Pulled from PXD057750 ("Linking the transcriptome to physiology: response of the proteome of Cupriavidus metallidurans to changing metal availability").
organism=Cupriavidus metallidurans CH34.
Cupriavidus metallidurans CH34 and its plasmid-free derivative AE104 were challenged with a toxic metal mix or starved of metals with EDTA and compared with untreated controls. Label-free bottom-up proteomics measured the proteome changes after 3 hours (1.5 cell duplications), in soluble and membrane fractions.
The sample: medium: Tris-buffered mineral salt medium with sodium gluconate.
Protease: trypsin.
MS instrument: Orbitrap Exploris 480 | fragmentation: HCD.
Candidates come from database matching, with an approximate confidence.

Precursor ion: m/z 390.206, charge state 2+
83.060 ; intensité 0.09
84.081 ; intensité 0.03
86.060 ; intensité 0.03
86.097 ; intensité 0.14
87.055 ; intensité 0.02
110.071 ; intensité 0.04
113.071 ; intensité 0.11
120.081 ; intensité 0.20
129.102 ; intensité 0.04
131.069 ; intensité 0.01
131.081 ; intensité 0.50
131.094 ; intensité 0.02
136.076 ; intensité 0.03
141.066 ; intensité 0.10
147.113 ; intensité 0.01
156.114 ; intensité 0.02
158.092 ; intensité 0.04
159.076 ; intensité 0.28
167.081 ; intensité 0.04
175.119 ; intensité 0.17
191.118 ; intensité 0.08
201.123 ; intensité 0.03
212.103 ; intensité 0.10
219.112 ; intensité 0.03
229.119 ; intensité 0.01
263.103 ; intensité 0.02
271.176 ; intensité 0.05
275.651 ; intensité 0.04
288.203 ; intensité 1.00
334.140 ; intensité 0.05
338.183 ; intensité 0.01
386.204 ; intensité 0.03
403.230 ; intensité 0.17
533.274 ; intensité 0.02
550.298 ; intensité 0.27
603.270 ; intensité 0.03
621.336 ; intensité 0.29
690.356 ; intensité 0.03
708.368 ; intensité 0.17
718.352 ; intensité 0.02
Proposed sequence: ASAFDIR [very high, 99%]
Monoisotopic mass: 778.3974 Da
Bond coverage: 6 of 6
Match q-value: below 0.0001
Taxon: Cupriavidus metallidurans
Measured neutral mass: 778.397 Da
Order not fixed by the main ion series: none
What each peak is: 86.097 [immonium L/I], 120.081 [immonium F], 131.081 [a(2)], 141.066 [b(2)-H2O], 158.092 [y(1)-NH3], 159.076 [b(2)], 175.119 [y(1)], 191.118 [internal AF-CO], 201.123 [internal DI-CO], 212.103 [b(3)-H2O], 219.112 [internal AF], 229.119 [internal DI], 263.103 [internal FD], 271.176 [y(2)-NH3], 275.651 [y(4)++], 288.203 [y(2)], 334.140 [internal AFD], 386.204 [y(3)-NH3], 403.230 [y(3)], 533.274 [y(4)-NH3], 550.298 [y(4)], 621.336 [y(5)], 690.356 [y(6)-H2O], 708.368 [y(6)]